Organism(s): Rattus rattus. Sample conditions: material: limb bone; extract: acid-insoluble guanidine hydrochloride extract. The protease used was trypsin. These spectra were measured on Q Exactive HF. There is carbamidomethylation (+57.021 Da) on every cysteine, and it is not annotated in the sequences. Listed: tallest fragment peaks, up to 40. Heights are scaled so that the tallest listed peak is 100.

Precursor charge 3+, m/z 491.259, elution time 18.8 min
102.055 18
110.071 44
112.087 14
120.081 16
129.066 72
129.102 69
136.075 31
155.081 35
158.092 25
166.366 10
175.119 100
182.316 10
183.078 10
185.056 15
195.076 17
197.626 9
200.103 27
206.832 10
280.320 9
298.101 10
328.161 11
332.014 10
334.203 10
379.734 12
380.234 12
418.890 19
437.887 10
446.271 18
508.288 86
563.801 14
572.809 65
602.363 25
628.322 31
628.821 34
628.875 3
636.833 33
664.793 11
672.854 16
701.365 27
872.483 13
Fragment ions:
175.119 → y1 +R
446.271 → y4 +SAI
602.363 → y6 +GV
379.734 → y7(2+) +R
508.288 → y10(2+) +GAE
572.809 → y11(2+) +E
636.833 → y12(2+) +Q
129.066 → b2 +AG
200.103 → b3 +A
328.161 → b4 +Q
158.092 → y1-NH3
563.801 → y11-H2O(2+)
628.322 → y12-NH3(2+)
102.055 → imm. E
112.087 → imm. R-NH3
628.821 → y12-NH3(2+) iso1
Proposed peptide: AGAQEGAERGVSAIR
Confidence: 99%
Other contenders: nothing close
Chemical formula: C59H102N22O22 | Monoisotopic mass: 1470.7539 Da | Matched intensity: 58% | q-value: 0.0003 | Observed mass: 1470.755 Da